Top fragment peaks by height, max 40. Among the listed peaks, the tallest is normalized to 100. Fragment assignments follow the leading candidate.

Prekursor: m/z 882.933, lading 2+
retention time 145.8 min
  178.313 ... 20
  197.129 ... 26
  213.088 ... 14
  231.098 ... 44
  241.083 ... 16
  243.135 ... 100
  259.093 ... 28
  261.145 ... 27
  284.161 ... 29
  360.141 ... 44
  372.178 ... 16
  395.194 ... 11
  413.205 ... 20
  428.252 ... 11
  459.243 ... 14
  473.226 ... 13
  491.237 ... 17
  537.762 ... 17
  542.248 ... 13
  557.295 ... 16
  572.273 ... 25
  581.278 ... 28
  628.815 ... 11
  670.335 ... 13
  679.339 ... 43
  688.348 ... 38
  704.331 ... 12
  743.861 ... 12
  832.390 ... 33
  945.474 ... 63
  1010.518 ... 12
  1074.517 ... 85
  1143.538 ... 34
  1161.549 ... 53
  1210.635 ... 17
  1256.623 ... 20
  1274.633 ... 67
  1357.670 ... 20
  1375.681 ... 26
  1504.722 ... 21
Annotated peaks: 213.09 (internal TE-H2O); 231.10 (internal TE); 241.08 (internal EE-H2O); 243.14 (y(2)-H2O); 259.09 (internal EE); 261.15 (y(2)); 360.14 (internal TEE); 372.18 (y(3)-H2O); 428.25 (b(4)); 473.23 (y(4)-H2O); 491.24 (y(4)); 537.76 (b(9)++); 557.30 (b(5)); 572.27 (b(10)-H2O++); 581.28 (b(10)++); 628.82 (b(11)-H2O++); 679.34 (b(12)-H2O++); 688.35 (b(12)++); 704.33 (b(6)); 743.86 (b(13)-H2O++); 832.39 (b(7)); 945.47 (b(8)); 1010.52 (b(9)-CH4SO); 1074.52 (b(9)); 1143.54 (b(10)-H2O); 1161.55 (b(10)); 1210.64 (b(11)-CH4SO); 1256.62 (b(11)-H2O); 1274.63 (b(11)); 1357.67 (b(12)-H2O); 1375.68 (b(12)); 1504.72 (b(13))
Sequence: KADLEM[+15.9949]QIESLTEEL
Est. probability: 99%
Modifications: oxidation on M6 | Molecular formula: C74H125N17O30S | Bond coverage: 10 of 14 | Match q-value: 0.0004 | Protein: Keratin, type I cytoskeletal 10 (KRT10, P13645) | Protein positions: 266-280 | Organism: Homo sapiens | Order not fixed by the main ion series: K1-L4, E14-L15

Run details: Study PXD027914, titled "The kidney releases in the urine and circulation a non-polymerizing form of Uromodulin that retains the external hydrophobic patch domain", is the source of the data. Taxonomy: Homo sapiens. The sample: method: Orbitrap Fusion Lumos, chymotrypsin digest, EThcD. The digestion used chymotrypsin. Fragmentation by HCD.